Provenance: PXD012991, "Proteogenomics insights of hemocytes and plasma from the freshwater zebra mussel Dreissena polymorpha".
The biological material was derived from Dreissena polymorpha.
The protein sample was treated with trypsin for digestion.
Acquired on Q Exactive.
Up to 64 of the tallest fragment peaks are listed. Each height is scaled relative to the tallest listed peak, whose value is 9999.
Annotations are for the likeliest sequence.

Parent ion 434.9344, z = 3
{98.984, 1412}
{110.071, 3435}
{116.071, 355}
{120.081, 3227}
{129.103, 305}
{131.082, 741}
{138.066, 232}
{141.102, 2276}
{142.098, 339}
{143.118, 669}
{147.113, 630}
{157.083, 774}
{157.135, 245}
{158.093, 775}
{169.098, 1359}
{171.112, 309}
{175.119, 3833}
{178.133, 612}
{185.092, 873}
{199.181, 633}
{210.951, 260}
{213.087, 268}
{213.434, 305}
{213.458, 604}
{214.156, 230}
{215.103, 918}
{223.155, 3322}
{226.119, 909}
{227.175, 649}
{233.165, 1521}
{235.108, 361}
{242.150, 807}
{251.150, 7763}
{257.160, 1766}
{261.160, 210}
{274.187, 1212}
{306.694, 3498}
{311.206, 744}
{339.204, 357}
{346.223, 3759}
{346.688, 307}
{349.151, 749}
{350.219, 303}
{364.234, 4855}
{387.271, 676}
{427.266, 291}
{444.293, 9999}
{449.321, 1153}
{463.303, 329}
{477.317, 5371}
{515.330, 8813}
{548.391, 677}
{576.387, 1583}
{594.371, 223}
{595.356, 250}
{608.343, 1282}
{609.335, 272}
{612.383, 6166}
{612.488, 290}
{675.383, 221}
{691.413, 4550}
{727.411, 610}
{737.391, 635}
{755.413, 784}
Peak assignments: 444.293 y4; 515.330 y5; 251.150 b2; 612.383 y6; 477.317 b4; 364.234 b3; 691.413 b6; 175.119 y1; 346.223 b3-H2O; 306.694 y6^2+; 110.071 H immonium; 223.155 a2; 141.102 int(PA-CO); 257.160 y2-NH3; 576.387 b5; 169.098 int(PA); 274.187 y2; 449.321 a4; 215.103 int(VD); 226.119 int(PAG); 185.092 int(DP-CO); 242.150 int(AGI); 158.093 y1-NH3; 548.391 a5; 387.271 y3; 143.118 int(GI-CO); 227.175 int(LL); 199.181 int(LL-CO); 727.411 y7; 339.204 int(PAGI); 171.112 int(GI); 427.266 y4-NH3; 213.087 int(DP); 595.356 y6-NH3
Likeliest peptide: HLLLVDPAGIVR (99%)
Theoretical neutral mass: 1301.7820 Da | Mass error: -0.4 ppm | Share of listed intensity explained: 82% | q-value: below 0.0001 | Taxon: Dreissena polymorpha | Precursor neutral mass: 1301.781 Da | Residues the ladder does not order: H1-L2